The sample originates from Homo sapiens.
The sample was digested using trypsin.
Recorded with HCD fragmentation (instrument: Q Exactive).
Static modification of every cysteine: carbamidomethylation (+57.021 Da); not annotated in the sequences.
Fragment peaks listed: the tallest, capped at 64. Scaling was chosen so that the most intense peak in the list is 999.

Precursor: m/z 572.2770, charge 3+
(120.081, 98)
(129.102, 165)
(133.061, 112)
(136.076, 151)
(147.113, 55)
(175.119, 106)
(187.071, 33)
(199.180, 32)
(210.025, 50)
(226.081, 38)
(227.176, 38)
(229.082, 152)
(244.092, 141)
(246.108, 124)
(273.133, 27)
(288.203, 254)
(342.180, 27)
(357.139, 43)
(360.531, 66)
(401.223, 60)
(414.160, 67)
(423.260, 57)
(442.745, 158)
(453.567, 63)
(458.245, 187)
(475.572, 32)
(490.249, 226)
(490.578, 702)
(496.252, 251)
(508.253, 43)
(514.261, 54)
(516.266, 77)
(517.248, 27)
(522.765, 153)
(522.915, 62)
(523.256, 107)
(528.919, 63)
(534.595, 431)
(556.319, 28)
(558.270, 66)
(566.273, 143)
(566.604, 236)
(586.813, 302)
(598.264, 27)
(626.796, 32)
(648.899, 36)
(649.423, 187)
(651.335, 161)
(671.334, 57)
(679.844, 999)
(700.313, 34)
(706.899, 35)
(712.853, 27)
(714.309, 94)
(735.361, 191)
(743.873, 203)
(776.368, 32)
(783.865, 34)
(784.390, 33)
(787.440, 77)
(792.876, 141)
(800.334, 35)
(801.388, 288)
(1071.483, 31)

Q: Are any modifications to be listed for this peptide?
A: Yes, the peptide carries acetylation on the N-terminus.

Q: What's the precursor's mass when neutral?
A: (m/z − 1.00728) × 3 = 1713.809 Da.

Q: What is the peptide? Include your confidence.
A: [Acetyl]-ADQGEKENPMRELR, probability 99%

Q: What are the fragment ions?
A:
679.844  y11++
534.595  y13+++
586.813  y9++
801.388  y13++
288.203  y2
496.252  y12+++
566.604  p-NH3+++
743.873  y12++
735.361  y12-NH3++
458.245  y7++
651.335  y10++
522.765  y8++
229.082  b2
566.273  p-H2O+++
244.092  int. DQ
792.876  y13-NH3++
175.119  y1
714.309  b12++
414.160  b4
453.567  y11+++
401.223  y6++
671.334  y11-NH3++
357.139  b3
800.334  b7
187.071  int. GE
556.319  y4-NH3